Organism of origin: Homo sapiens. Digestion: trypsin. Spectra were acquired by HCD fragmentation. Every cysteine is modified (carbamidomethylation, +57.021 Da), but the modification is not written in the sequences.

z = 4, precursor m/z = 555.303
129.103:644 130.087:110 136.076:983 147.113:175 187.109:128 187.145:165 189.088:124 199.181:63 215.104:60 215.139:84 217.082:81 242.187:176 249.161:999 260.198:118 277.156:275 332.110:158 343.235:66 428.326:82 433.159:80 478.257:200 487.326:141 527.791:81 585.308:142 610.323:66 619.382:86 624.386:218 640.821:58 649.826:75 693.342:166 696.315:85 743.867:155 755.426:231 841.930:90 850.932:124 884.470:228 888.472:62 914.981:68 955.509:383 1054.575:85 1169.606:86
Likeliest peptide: YIIKTITSEDVAEMHNILK
How sure: very strong, 99%
Competing matches: none
Monoisotopic mass: 2217.1715 Da | Intensity explained: 96% | Bond coverage: 17 of 18 | Protein match: Phosphatidylinositol 5-phosphate 4-kinase type-2 alpha (PIP4K2A, P48426) | Position in protein: 142-160
Assigned peaks: 129.103 = y1-H2O, 130.087 = y1-NH3, 136.076 = imm. Y, 147.113 = y1, 187.109 = DV-CO internal, 187.145 = y3^2, 189.088 = TS internal, 215.104 = DV internal, 215.139 = TI internal, 217.082 = SE internal, 242.187 = y2-H2O, 249.161 = a2, 260.198 = y2, 277.156 = b2, 332.110 = SED internal, 343.235 = IKT internal, 433.159 = TSED internal, 478.257 = y8^2, 487.326 = y4, 527.791 = y9^2, 585.308 = y10^2, 610.323 = y16^3, 619.382 = b5, 624.386 = y5, 640.821 = y11-H2O^2, 649.826 = y11^2, 693.342 = y12^2, 743.867 = y13^2, 755.426 = y6, 841.930 = y15-H2O^2, 850.932 = y15^2, 884.470 = y7, 914.981 = y16^2, 955.509 = y8, 1054.575 = y9, 1169.606 = y10